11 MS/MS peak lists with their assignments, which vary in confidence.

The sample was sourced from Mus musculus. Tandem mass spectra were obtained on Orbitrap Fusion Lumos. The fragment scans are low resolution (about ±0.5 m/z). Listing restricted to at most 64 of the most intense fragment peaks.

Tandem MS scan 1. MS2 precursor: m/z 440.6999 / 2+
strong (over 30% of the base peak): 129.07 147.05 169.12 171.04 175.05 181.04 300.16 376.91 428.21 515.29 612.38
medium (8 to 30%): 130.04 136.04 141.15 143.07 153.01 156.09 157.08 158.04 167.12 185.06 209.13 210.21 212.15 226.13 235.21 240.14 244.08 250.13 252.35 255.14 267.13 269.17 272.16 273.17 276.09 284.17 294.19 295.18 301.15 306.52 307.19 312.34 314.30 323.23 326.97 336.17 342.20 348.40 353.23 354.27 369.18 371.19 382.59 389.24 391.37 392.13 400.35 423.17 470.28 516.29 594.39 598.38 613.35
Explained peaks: 515.29 [y5+], 175.05 [y1+], 612.38 [y6+], 171.04 [b2-H3PO4+], 428.21 [y4+], 516.29 [y5+ M+1], 353.23 [y3-H2O+], 371.19 [y3+], 613.35 [y6+ M+1], 157.08 [y1-H2O+]
Call: ST(ph)PSGPVR
Confidence: 0.65
Competing matches: S(ph)TPSGPVR (prob. 0.30)
Protein's organism: Mus musculus

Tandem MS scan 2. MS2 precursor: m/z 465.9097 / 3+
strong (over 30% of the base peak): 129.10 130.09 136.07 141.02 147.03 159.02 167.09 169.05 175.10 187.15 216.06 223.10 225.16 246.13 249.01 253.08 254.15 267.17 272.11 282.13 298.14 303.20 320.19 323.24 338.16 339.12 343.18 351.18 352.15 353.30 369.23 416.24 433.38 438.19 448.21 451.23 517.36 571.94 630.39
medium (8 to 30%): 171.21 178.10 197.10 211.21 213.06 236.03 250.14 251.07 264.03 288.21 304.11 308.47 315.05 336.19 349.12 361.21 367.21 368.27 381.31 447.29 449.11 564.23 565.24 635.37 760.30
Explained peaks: none made
Call: unidentified

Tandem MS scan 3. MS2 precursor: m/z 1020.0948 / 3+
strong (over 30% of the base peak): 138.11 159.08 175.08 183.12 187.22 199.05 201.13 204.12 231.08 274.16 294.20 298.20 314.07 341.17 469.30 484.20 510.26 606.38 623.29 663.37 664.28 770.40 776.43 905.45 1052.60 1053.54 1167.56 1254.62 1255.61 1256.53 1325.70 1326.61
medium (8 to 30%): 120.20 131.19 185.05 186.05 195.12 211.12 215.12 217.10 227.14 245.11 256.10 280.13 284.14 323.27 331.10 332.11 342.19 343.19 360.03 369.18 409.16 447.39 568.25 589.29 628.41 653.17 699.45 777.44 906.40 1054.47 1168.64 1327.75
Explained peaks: 663.37 [y5+], 1325.70 [y11+], 1254.62 [y10+], 1255.61 [y10+ M+1], 1052.60 [y8+], 776.43 [y6+], 1326.61 [y11+ M+1], 1053.54 [y8+ M+1], 664.28 [y5+ M+1], 1167.56 [y9+], 905.45 [y7+], 175.08 [y1+], 606.38 [y4+], 159.08 [b2+], 770.40 [y13++], 469.30 [y3+], 1168.64 [y9+ M+1], 777.44 [y6+ M+1], 332.11 [y5++], 120.20 [immonium F], 589.29 [y4-NH3+], 331.10 [b4+], 131.19 [a2+], 906.40 [y7+ M+1]
Call: ASGDGES(ph)LDEDSEFTLASDFEIGHFFR
Confidence: 0.50
Competing matches: ASGDGESLDEDS(ph)EFTLASDFEIGHFFR (prob. 0.45); ASGDGESLDEDSEFT(ph)LASDFEIGHFFR (prob. 0.05)
Protein's organism: Mus musculus

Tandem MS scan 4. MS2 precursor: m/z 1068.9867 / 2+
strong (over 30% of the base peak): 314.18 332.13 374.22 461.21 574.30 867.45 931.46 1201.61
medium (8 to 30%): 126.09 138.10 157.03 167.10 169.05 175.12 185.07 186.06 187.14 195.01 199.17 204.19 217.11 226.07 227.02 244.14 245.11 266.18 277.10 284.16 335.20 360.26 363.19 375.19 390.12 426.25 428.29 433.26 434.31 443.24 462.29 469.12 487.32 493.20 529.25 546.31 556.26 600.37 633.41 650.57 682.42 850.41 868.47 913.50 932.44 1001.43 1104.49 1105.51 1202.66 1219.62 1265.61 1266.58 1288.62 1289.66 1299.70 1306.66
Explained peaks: 461.21 [y4+ or b4+], 931.46 [y8+], 574.30 [b5+], 332.13 [b3+], 314.18 [b3-H2O+], 185.07 [b2+], 443.24 [b4-H2O+ or y4-H2O+], 546.31 [a5+], 433.26 [a4+], 157.03 [a2+ or y1-H2O+], 1266.58 [y11+], 932.44 [y8+ M+1], 167.10 [b2-H2O+], 556.26 [b5-H2O+], 1265.61 [y12-H3PO4+], 633.41 [y12-H3PO4++], 682.42 [y12++], 175.12 [y1+], 360.26 [y3+]
Call: SPFEIISPPAS(ph)PPEM(ox)TGQR
Confidence: 0.75
Competing matches: SPFEIIS(ph)PPASPPEM(ox)TGQR (prob. 0.15); SPFEIISPPASPPEM(ox)T(ph)GQR (prob. 0.10)
Protein's organism: Mus musculus

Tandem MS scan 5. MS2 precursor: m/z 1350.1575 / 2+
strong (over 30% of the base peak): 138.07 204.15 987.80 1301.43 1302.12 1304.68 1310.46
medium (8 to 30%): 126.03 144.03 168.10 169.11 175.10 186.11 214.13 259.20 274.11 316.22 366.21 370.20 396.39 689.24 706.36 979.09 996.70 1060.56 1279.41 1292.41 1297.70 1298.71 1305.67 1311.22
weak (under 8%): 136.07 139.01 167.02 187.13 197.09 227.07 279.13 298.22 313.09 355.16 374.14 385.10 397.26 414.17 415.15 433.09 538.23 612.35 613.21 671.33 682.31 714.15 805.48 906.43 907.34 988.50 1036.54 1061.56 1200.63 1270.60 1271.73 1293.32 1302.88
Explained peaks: 1301.43 [parent-H3PO4++], 987.80 [y18-H3PO4++], 1304.68 [y12+], 175.10 [y1+], 1297.70 [b12-H3PO4+], 706.36 [y6+], 186.11 [a2+], 1298.71 [b12-H3PO4+ M+1], 1305.67 [y12+ M+1], 214.13 [b2+], 1060.56 [b9+], 374.14 [y3-NH3+], 313.09 [b3+], 538.23 [y4+], 136.07 [immonium Y], 414.17 [b4+], 1036.54 [y18++], 1061.56 [b9+ M+1], 906.43 [y8+], 805.48 [y7+], 197.09 [b2-NH3+], 1200.63 [a11+]
Call: VNVTVDYIRPAS(ph)PATETVPAFSER
Confidence: 0.90
Competing matches: VNVTVDYIRPASPAT(ph)ETVPAFSER (prob. 0.05)
Modified residues: phosphorylation on S12 | Calculated monoisotopic mass: 2698.3004 Da | Error: +0.0 ppm | Protein's organism: Mus musculus

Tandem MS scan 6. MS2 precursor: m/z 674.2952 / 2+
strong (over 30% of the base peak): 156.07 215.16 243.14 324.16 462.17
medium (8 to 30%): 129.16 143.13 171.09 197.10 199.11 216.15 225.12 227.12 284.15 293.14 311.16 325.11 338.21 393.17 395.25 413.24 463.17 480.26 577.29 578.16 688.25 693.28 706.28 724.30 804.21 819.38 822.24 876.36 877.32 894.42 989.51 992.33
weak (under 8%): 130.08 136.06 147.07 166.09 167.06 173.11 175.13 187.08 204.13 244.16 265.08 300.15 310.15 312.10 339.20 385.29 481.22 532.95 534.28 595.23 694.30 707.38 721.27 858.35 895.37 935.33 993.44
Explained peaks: 215.16 [a2+], 243.14 [b2+], 324.16 [y3+], 156.07 [y1+], 338.21 [b3-H2O+], 395.25 [b4-H2O+], 992.33 [y9+], 578.16 [y5+], 225.12 [b2-H2O+], 480.26 [y5-H3PO4+], 393.17 [y4-H3PO4+], 693.28 [y6+], 227.12 [y2+], 894.42 [y9-H3PO4+], 804.21 [y7-H2O+], 413.24 [b4+], 724.30 [y7-H3PO4+], 822.24 [y7+], 993.44 [y9+ M+1], 595.23 [y6-H3PO4+], 694.30 [y6+ M+1], 895.37 [y9-H3PO4+ M+1], 935.33 [y8+], 481.22 [y5-H3PO4+ M+1], 385.29 [a4+]
Call: ELLGLEDSS(ph)PAH
Confidence: 0.95
Modified residues: phosphorylation on S9 | Calculated monoisotopic mass: 1346.5755 Da | Error: +0.2 ppm | Protein's organism: Mus musculus

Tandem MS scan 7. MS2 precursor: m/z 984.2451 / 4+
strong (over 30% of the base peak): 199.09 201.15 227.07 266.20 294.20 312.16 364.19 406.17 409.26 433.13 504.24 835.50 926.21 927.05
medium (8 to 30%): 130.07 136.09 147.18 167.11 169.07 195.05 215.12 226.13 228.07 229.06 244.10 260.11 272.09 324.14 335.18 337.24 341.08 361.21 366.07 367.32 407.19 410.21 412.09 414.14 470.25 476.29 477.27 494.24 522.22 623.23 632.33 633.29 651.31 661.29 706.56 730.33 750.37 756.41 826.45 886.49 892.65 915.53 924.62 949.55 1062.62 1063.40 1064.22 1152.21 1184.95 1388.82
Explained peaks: none made
Call: none found

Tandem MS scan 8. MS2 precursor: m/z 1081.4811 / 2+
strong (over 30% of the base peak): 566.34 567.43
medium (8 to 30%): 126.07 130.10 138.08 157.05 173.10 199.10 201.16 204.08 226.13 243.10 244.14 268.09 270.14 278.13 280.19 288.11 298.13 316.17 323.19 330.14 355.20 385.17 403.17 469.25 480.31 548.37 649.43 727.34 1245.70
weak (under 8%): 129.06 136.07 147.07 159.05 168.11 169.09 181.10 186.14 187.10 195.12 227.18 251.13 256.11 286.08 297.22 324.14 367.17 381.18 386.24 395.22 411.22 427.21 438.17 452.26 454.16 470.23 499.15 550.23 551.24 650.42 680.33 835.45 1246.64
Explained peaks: 566.34 [y5+], 567.43 [y5+ M+1], 130.10 [y1-NH3+], 385.17 [b3-H2O+], 244.14 [y2+], 649.43 [y6-H3PO4+], 298.13 [b2-H2O+], 226.13 [y2-H2O+], 355.20 [y3-NH3+], 548.37 [y5-H2O+], 469.25 [y4+], 403.17 [b3+], 288.11 [a2+], 316.17 [b2+], 1245.70 [y11-H3PO4+], 452.26 [y4-NH3+], 147.07 [y1+], 650.42 [y6-H3PO4+ M+1], 386.24 [b3-H2O+ M+1], 129.06 [y1-H2O+], 835.45 [y7-H3PO4+], 159.05 [immonium W]
Call: EWSLESSPAQNWT(ph)PPQPK
Confidence: 0.98
Modified residues: phosphorylation on T13 | Calculated monoisotopic mass: 2160.9518 Da | Error: -1.9 ppm | Protein's organism: Mus musculus

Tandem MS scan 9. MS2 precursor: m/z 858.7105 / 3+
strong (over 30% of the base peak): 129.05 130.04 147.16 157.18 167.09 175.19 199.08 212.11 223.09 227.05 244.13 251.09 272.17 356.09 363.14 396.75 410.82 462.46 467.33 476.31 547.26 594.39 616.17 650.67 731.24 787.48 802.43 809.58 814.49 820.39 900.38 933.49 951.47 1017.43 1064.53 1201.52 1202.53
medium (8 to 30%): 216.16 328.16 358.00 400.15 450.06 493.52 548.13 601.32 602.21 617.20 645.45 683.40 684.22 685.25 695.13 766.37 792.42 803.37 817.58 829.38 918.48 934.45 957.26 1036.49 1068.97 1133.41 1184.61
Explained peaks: 547.26 [y5+], 933.49 [b8-H2O+], 802.43 [y8-H3PO4+], 476.31 [b8++], 900.38 [y8+], 814.49 [b7+], 1064.53 [b9+], 147.16 [y1+], 951.47 [b8+], 1017.43 [y10-H3PO4+], 363.14 [y3+], 650.67 [y12++], 683.40 [b6-H2O+], 602.21 [y11++], 548.13 [y5+ M+1], 601.32 [y12-H3PO4++], 358.00 [y6++ or b3+], 803.37 [y8-H3PO4+ M+1], 829.38 [y7+]
Call: MPETNQLHLPNPSSQADS(ph)PSSEK
Confidence: 0.95
Modified residues: phosphorylation on S18 | Calculated monoisotopic mass: 2573.1105 Da | Error: -0.3 ppm | Protein's organism: Mus musculus

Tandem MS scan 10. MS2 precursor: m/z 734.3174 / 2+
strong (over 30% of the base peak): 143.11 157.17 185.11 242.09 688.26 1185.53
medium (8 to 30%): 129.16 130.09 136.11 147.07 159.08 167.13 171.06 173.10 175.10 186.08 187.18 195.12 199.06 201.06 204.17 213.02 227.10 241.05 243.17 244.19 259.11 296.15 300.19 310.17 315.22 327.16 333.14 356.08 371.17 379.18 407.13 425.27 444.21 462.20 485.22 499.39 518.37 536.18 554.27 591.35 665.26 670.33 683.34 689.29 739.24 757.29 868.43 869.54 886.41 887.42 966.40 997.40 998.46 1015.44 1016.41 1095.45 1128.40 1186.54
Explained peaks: 157.17 [a2+], 242.09 [b3+], 688.26 [y6+], 185.11 [b2+], 1185.53 [y11-H3PO4+], 886.41 [y8-H3PO4+], 129.16 [y1-H2O+], 757.29 [y7-H3PO4+], 462.20 [y4+], 204.17 [y2+], 1015.44 [y9-H3PO4+], 333.14 [y3+], 327.16 [a4+], 689.29 [y6+ M+1], 147.07 [y1+], 1186.54 [y11-H3PO4+ M+1], 444.21 [y4-H2O+], 887.42 [y8-H3PO4+ M+1], 1016.41 [y9-H3PO4+ M+1], 167.13 [b2-H2O+], 591.35 [y5+], 1128.40 [y10-H3PO4+]
Call: ALGLEES(ph)PEEEGK
Confidence: 0.99
Modified residues: phosphorylation on S7 | Calculated monoisotopic mass: 1466.6178 Da | Error: +1.7 ppm | Protein's organism: Mus musculus

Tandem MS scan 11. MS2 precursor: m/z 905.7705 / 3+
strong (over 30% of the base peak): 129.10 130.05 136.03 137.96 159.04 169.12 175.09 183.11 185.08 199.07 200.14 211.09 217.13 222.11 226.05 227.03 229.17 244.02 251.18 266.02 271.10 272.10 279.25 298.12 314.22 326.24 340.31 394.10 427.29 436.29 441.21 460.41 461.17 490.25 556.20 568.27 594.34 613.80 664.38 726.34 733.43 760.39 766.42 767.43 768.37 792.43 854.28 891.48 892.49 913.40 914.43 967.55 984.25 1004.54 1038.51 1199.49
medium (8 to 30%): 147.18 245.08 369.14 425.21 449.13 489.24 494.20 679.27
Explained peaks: 891.48 [b8+], 792.43 [b7+], 1004.54 [b9+], 766.42 [y6+], 136.03 [immonium Y], 664.38 [b6+], 892.49 [b8+ M+1], 913.40 [y7+ or y15++], 767.43 [y6+ M+1], 129.10 [y1-H2O+], 1199.49 [y10+], 436.29 [b4+], 271.10 [a3+], 441.21 [y3+], 556.20 [y4+], 147.18 [y1+]
Call: AQVHLDQVITS(ph)PFNTAFPLDYMK
Confidence: 0.85
Competing matches: AQVHLDQVIT(ph)SPFNTAFPLDYMK (prob. 0.15)
Modified residues: phosphorylation on S11 | Calculated monoisotopic mass: 2714.2815 Da | Error: +3.0 ppm | Protein's organism: Mus musculus